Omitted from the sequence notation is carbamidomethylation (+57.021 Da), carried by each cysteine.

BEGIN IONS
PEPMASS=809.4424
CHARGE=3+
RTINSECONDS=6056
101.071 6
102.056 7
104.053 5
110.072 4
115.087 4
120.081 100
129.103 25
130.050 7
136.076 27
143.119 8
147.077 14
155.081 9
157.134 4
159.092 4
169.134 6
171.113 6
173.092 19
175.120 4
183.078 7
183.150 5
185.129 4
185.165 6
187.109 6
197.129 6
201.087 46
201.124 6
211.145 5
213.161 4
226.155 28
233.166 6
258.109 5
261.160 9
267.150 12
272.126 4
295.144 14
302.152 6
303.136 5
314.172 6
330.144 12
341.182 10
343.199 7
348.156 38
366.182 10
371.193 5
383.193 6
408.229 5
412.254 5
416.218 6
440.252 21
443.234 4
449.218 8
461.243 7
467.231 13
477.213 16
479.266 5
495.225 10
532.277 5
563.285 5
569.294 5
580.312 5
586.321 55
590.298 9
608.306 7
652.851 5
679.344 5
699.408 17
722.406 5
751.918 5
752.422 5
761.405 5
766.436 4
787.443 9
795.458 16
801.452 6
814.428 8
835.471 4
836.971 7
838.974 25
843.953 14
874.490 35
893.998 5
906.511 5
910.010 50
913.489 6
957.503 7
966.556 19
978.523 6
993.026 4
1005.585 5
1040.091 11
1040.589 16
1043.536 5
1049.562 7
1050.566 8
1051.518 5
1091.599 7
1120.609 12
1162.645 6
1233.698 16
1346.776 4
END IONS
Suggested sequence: EAFFLAASGRPGPVLVDIPKDVQ, 99%
Modified residues: none; Monoisotopic mass: 2425.3005 Da; Precursor error: +2.0 ppm; Matched intensity: 68%; Cleavages seen: 12 of 22; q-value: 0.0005; Termini: one end was not made by the enzyme
Fragment assignments: 101.071: Q immonium, 102.056: a1, 120.081: F immonium, 130.050: y1-NH3, 147.077: y1, 155.081: int(PG), 157.134: int(LA-CO), 169.134: int(PV-CO), 173.092: a2, 183.078: b2-H2O, 183.150: int(IP-CO), 185.129: int(LA), 185.165: int(VL-CO), 197.129: int(PV), 201.087: b2, 211.145: int(IP), 213.161: int(VL), 226.155: int(PK), 233.166: int(FL-CO), 261.160: int(FL), 267.150: int(FF-CO), 295.144: int(FF), 330.144: b3-H2O, 341.182: int(PKD), 343.199: int(KDV), 348.156: b3, 366.182: int(AFF), 408.229: int(FFL), 440.252: int(PKDV), 467.231: a4, 477.213: b4-H2O, 479.266: int(AFFL), 495.225: b4, 569.294: y5-NH3, 580.312: a5, 586.321: y5, 590.298: b5-H2O, 608.306: b5, 679.344: b6, 699.408: y6, 795.458: y15 2+, 814.428: y7, 838.974: y16 2+, 874.490: y17 2+, 910.010: y18 2+, 913.489: y8, 966.556: y19 2+, 1040.091: y20 2+, 1040.589: y20 2+ 13C

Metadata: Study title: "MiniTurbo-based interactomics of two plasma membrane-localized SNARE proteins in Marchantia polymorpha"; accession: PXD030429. The origin of the sample is Marchantia polymorpha. The study sets up miniTurbo-based proximity biotin labelling in the liverwort Marchantia polymorpha, using the plasma membrane SNARE proteins MpSYP12A and MpSYP13B as baits. Streptavidin pulldowns are compared with a Myc co-immunoprecipitation approach to identify candidate interactors of each SNARE. Enzyme used for proteolysis: trypsin. Precursors were fragmented using HCD; instrument: Q Exactive.